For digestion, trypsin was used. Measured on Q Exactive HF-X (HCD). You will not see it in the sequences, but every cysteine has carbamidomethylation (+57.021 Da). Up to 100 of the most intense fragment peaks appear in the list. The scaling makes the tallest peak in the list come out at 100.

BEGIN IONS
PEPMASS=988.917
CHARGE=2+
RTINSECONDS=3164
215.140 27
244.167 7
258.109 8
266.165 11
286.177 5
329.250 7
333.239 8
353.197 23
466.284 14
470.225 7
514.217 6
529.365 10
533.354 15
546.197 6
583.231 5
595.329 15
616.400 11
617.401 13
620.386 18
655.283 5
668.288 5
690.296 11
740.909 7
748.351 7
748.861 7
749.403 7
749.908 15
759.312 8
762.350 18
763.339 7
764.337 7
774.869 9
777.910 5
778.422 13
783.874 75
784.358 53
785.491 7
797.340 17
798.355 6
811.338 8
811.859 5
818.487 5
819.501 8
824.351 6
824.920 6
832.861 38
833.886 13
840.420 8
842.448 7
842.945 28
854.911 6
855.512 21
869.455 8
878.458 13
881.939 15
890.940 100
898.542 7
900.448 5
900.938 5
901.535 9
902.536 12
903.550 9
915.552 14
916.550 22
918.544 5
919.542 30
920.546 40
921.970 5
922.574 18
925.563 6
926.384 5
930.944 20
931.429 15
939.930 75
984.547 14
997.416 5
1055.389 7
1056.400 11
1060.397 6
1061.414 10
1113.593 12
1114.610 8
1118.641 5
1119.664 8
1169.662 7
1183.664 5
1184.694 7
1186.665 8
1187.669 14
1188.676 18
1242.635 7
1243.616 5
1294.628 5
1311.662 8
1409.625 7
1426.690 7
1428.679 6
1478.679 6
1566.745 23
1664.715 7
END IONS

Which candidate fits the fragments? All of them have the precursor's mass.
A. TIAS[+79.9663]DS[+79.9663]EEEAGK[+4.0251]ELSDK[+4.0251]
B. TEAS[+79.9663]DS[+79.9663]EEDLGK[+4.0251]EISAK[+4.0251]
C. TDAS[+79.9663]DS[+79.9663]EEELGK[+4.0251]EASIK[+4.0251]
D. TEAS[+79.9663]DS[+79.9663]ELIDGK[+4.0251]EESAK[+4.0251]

Choose A, TIAS[+79.9663]DS[+79.9663]EEEAGK[+4.0251]ELSDK[+4.0251]. The counts of b and y ions that match are 11 for A, 0 for B, 0 for C and 1 for D.

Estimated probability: 99%
Fragment annotation: 939.930 (parent-H3PO4(2+)), 832.861 (y15-H3PO4(2+)), 215.140 (b2), 353.197 (y3), 855.512 (y8), 797.340 (y14-H3PO4(2+)), 595.329 (y5), 984.547 (y9), 466.284 (y4), 1113.593 (y10), 266.165 (y2), 1311.662 (y12-H3PO4), 258.109 (int EAG), 1664.715 (y15-H3PO4), 1426.690 (y13-H3PO4), 1242.635 (y11), 470.225 (b5-H3PO4), 1409.625 (y12), 286.177 (b3)